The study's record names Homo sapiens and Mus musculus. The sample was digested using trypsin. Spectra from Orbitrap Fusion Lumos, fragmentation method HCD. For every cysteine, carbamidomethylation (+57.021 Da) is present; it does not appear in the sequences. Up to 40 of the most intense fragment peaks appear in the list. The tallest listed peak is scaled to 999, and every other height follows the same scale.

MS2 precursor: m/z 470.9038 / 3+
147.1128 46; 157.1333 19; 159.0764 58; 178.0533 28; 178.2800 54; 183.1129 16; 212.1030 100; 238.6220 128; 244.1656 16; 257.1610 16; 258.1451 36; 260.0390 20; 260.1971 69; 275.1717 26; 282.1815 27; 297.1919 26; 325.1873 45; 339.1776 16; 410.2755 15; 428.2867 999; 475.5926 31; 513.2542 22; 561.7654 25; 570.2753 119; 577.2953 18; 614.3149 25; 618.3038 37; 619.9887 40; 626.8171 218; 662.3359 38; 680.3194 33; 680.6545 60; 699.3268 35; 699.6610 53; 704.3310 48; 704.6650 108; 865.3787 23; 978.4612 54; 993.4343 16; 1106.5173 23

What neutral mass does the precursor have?
In daltons, 1409.690, from (m/z − 1.00728) × 3.

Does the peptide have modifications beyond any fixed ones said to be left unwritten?
No, there is none to report.

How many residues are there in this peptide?
Residue count: 12.

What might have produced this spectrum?
SALNTRYSNEQK [99%]

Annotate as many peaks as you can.
147.1128: y1, 159.0764: b2, 244.1656: a3, 257.1610: y2-H2O, 258.1451: y2-NH3, 275.1717: y2, 513.2542: y8 2+, 561.7654: y9-NH3 2+, 570.2753: y9 2+, 618.3038: y10-NH3 2+, 626.8171: y10 2+, 662.3359: y11 2+

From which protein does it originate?
Ewing's tumor-associated antigen 1 (ETAA1, Q9NY74, Homo sapiens), residues 522 to 533.

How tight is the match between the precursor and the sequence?
theoretical_mz=470.9039; error=-0.2 ppm.

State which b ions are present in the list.
b2.

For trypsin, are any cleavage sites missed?
1, C-terminal to R6.